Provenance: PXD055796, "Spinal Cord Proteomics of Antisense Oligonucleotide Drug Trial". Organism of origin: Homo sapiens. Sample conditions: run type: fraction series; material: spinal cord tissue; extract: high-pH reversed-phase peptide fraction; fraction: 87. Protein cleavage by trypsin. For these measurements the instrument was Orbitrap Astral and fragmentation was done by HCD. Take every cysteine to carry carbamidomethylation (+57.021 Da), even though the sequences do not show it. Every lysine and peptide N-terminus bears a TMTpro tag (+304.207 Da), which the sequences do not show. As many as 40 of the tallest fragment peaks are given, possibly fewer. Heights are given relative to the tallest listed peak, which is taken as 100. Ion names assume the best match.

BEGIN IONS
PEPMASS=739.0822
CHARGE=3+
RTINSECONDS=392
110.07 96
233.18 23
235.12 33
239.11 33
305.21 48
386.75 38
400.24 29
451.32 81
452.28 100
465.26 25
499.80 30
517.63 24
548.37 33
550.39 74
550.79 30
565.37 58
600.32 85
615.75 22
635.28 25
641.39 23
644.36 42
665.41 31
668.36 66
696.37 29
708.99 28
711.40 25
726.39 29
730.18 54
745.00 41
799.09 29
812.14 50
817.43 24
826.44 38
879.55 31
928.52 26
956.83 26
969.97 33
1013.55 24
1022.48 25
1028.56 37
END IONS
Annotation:
  110.07 immonium H
  235.12 internal-PH
  239.11 internal-HT
  305.21 tag ion
  400.24 b4^2
  451.32 y1
  452.28 b1
  499.80 y6-H2O^2
  550.39 y2
  550.79 b7^2
  565.37 b2
  600.32 b8^2
  635.28 internal-PHEN[Deamidated]GV
  644.36 y9^2
  665.41 y3
  817.43 y12-NH3^2
  879.55 y5
  928.52 b5
Rank 1: FIPHEN[Deamidated]GVHTIDVK
Match confidence: high, 90%
Other candidates: -
Modifications: deamidation on N6
Molecular formula: C89[13C]14H161N21[15N]4O28
Calculated mass: 2214.2294 Da
Precursor error: -2.1 ppm
Matched intensity: 55%
From protein: Filamin-B (FLNB, O75369)
Position in protein: 2347-2360
Protein's organism: Homo sapiens
Neutral mass: 2214.225 Da